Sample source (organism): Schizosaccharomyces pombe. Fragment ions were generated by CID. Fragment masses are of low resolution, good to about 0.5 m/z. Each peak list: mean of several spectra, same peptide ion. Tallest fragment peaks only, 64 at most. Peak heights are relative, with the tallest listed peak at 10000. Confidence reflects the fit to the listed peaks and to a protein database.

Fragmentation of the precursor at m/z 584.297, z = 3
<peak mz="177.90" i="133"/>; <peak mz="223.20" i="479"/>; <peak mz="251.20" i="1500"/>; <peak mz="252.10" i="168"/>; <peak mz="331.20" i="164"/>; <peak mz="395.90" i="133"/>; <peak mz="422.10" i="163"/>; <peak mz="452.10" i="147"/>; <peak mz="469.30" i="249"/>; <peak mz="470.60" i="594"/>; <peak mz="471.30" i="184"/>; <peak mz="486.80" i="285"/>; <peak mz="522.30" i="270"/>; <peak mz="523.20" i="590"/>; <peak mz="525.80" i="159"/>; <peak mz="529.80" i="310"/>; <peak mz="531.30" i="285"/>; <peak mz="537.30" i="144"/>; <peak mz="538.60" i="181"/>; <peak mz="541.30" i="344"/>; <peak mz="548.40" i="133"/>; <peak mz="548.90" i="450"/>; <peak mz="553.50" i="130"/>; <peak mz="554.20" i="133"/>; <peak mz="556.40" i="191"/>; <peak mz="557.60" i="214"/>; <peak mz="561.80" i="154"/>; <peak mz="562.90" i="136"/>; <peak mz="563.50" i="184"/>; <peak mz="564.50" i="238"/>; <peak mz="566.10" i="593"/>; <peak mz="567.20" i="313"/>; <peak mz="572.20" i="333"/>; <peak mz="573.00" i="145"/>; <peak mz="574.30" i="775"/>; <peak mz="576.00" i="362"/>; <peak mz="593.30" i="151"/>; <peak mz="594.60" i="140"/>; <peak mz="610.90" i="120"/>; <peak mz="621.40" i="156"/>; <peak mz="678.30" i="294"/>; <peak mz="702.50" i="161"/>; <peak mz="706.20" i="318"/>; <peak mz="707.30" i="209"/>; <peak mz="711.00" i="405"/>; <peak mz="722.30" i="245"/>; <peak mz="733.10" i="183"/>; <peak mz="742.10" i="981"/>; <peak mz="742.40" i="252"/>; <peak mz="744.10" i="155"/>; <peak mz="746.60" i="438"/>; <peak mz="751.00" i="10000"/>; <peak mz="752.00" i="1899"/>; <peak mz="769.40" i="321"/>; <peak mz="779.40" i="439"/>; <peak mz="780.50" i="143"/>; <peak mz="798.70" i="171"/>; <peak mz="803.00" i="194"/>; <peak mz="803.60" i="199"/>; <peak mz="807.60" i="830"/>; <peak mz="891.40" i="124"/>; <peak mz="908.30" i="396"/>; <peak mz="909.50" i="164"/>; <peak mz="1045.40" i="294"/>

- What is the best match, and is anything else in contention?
  HLPSEAAHETFAEALK
Confidence: near certain

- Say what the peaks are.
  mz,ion
223.20,a2
251.20,b2
486.80,b9^2
523.20,y9^2
531.30,y5
678.30,y6
706.20,b7
711.00,b13^2
742.10,y14-18^2 or y14-17^2
746.60,b14^2
751.00,y14^2
779.40,y7
780.50,y7 isotope
807.60,y15^2
908.30,y8
1045.40,y9

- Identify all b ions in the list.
  b2, b7, b9, b13 and b14.

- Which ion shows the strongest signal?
  Identity of m/z 751.00: y14^2 - the last 14 residues (PSEAAHETFAEALK), charge 2+.

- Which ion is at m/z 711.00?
  The m/z 711.00 peak is b13^2, meaning the first 13 residues (HLPSEAAHETFAE), charge 2+.

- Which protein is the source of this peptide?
  Adenine deaminase (dea2, Q9P6I7), residues 151 to 166.